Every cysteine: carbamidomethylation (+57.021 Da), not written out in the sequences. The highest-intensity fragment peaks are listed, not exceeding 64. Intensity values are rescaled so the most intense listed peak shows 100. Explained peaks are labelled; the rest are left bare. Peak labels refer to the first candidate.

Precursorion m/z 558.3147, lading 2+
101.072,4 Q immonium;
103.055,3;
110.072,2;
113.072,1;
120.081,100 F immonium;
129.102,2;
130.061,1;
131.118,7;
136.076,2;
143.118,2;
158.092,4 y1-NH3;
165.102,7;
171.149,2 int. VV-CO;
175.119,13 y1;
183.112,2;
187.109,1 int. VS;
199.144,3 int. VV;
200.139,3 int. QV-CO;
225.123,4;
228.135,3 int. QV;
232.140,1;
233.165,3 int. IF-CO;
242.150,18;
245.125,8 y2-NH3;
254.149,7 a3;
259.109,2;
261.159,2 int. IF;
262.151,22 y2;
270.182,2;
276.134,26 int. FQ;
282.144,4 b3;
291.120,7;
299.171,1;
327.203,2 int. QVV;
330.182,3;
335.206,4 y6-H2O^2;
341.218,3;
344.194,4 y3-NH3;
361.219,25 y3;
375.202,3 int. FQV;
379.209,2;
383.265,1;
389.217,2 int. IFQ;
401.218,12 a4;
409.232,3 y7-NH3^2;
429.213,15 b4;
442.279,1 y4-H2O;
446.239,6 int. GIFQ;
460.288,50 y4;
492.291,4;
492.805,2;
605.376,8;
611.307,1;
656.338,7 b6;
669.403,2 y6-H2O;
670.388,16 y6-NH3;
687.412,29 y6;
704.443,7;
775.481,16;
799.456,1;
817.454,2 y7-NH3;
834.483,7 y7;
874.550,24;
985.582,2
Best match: (pyro)-QGIFQVVVSR
Probability: 0.99
Chemical formula: C51H82N14O14 | Calculated mass: 1114.6135 Da | Matched intensity: 74% | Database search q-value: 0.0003 | From protein: Sideroflexin-3 (Sfxn3, Q9JHY2) | Protein positions: 223-232 | Species: Rattus norvegicus | Measured neutral mass: 1114.615 Da
Apparently also in the isolation window: IQVAVLIFGR, 2+, precursor 558.35. Ions: y2 232.14, b2 242.15, b3 341.22, y3 379.21, y4 492.29, y5 605.38, y6 704.44, y7 775.48, y8 874.55

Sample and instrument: The study's record names Mus musculus and Rattus norvegicus. Peptides were produced with trypsin as the protease.